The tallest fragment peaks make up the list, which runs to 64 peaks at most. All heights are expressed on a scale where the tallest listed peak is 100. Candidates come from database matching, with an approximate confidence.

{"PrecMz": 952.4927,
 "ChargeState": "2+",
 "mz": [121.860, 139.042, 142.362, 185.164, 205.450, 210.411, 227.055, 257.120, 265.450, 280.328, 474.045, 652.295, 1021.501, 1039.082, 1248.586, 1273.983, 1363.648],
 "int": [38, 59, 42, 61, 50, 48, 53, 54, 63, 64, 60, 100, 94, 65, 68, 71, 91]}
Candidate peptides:
- LVQSLDNLANAIM[Oxidation]VSGDK (prob. 0.60)
Precursor neutral mass: 1902.971 Da
Peak annotations: y6 (652.295); y10 (1021.501); y13 (1363.648); a2 (185.164)

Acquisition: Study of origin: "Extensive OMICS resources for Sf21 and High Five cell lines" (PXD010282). The study covers Spodoptera frugiperda and Trichoplusia ni. Conditions of this sample: strain: High Five; material: cells; extract: tryptic peptides, high pH reversed-phase prefractionated; method: MaxQuant Andromeda peak list, HCD FTMS. Cleavage enzyme: trypsin. Where isotope peaks gave a fragment's charge, it was converted to its singly charged m/z.